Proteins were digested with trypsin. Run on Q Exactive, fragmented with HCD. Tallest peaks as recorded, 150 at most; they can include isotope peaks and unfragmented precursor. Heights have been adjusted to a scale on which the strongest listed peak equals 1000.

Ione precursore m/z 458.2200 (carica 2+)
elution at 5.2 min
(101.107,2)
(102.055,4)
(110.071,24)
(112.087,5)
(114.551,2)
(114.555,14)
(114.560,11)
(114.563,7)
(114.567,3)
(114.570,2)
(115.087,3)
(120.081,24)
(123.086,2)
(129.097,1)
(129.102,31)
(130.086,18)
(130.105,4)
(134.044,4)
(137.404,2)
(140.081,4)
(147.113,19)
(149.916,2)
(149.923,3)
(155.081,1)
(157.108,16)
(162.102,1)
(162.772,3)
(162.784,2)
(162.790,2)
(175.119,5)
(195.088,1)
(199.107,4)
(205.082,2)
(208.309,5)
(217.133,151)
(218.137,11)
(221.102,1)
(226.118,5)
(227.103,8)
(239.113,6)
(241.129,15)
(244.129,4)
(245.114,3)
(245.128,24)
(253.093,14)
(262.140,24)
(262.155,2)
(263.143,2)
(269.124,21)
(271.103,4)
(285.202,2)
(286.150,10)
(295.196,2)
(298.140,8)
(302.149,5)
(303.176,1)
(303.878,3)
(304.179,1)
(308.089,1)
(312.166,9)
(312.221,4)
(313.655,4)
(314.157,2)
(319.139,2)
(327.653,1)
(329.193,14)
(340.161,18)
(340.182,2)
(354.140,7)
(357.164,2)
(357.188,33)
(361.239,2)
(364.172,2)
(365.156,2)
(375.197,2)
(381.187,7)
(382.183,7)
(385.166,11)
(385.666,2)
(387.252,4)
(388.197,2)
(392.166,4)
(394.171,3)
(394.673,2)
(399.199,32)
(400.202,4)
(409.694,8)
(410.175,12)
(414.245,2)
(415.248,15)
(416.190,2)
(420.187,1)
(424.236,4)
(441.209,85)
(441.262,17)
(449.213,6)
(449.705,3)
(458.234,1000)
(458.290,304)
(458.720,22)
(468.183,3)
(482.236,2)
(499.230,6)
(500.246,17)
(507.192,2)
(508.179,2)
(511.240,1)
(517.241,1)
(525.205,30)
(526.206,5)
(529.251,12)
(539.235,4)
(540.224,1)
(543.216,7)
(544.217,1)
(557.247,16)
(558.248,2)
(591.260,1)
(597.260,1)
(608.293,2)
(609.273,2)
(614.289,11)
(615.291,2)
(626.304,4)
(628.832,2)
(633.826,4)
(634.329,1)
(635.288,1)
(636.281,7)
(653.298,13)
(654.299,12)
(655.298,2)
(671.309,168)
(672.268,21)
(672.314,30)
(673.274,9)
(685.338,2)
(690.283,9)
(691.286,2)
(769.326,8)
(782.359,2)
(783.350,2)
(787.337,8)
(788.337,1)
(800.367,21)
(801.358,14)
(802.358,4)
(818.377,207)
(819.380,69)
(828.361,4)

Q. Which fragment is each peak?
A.
y1 +K	147.113
y2 +N(deam)	262.140
y3 +H	399.199
y4 +T	500.246
y5 +N	614.289
y6 +G	671.309
y7 +F	818.377
y7 2+	409.694
b2 +PF	245.128
b3 +G	302.149
b4 +N	416.190
b5 +T	517.241
b6 2+ +H	327.653
b7 +N(deam)	769.326
b7 2+	385.166
y1-H2O	129.102
y1-NH3	130.086
y2-H2O	244.129
y2-NH3	245.114
y3-H2O	381.187
y4-H2O	482.236
y5-NH3	597.260
y6-H2O	653.298
y7-H2O	800.367
y7-NH3	801.358
b5-H2O	499.230
b6-NH3 2+	319.139
a2	217.133
a4	388.197
precursor-H2O 2+	449.213
precursor-NH3 2+	449.705
internal TH-H2O	221.102
internal TH	239.113
internal HN(deam)	253.093
internal THN(deam)	354.140
internal GNTH	410.175
internal FGNT	420.187
internal NTHN(deam)	468.183
imm K	101.107
imm H	110.071
imm F	120.081
y1-H2O iso1	130.105
a2 iso1	218.137
y2 iso1	263.143
b7 2+ iso1	385.666
y3 iso1	400.202
y5 iso1	615.291
y6 iso1	672.314
y7-NH3 iso1	802.358
y7 iso1	819.380

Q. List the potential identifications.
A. PFGNTHN(deam)K, probability 99%